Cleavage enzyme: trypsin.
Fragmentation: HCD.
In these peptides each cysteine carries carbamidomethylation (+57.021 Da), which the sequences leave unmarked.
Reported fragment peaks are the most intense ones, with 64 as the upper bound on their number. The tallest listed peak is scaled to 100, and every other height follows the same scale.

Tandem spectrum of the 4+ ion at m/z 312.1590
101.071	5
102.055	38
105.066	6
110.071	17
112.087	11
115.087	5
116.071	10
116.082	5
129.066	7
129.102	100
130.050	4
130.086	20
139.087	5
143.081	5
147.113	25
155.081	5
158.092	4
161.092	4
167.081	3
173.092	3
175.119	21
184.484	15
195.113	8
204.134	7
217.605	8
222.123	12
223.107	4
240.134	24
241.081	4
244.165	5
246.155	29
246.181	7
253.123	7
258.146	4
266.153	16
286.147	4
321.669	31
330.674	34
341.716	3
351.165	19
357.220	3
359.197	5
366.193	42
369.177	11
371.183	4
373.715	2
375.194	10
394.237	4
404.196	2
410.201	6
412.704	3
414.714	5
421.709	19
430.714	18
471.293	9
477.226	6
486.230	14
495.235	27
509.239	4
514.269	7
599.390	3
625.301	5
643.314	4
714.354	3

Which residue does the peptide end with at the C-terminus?
Arginine, i.e. R.

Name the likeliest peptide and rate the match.
QKEEAEREAR
Est. probability: 0.99

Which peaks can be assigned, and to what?
mz,ion
101.071,a1
102.055,E immonium
112.087,R-NH3 immonium
158.092,y1-NH3
175.119,y1
240.134,b2-NH3
246.155,y2
258.146,internal KE
266.153,y4++
321.669,y5-H2O++
330.674,y5++
366.193,y6++
369.177,b3-NH3
375.194,y3
421.709,y7-H2O++
430.714,y7++
486.230,y8-H2O++
495.235,y8++
514.269,y4-NH3
643.314,y5-NH3
714.354,y6-NH3

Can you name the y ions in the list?
y1, y2, y3, y4, y5, y6, y7 and y8.

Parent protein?
Plectin (PLEC, Q15149), residues 1802 to 1811.

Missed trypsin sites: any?
2, C-terminal to K2 and R7.